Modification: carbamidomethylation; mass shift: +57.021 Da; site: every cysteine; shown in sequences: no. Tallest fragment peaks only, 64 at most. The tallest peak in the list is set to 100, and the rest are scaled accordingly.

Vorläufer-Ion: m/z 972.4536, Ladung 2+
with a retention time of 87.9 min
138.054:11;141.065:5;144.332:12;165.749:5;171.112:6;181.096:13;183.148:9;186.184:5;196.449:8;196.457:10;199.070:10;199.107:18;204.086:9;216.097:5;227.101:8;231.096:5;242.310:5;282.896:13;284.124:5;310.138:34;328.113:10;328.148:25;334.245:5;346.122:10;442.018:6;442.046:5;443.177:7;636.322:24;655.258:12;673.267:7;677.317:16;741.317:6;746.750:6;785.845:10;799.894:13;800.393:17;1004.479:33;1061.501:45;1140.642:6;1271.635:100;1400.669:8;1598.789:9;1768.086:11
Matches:
#1 DTEPTEPLGPMVANETSR: probable
Mods: none
Chemical formula: C80H130N22O32S
Calculated monoisotopic mass: 1942.8942 Da
Error: -0.8 ppm
Matched intensity: 73%
Cleavages seen: 7 of 17
From protein: DENN/MADD domain containing 2Da (DENND2D, A0A671VR15)
Position in protein: 146-163
Species: Sparus aurata
Peak labels:
int. LG: 171.112
int. PT-18: 181.096
b2-18: 199.070
int. PT: 199.107
int. EP: 227.101
int. TE: 231.096
int. TEP-18: 310.138
b3-18: 328.113
int. TEP: 328.148
b3: 346.122
b4: 443.177
y12^2: 636.322
b6-18: 655.258
b6: 673.267
y6: 677.317
y15^2: 799.894
y15^2 isotope: 800.393
y9: 1004.479
y10: 1061.501
y12: 1271.635
y13: 1400.669
y15: 1598.789

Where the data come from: Source species: Sparus aurata. The sample: material: skin mucus; treatment: hypoxia. Digest: trypsin. Which instrument? Q Exactive.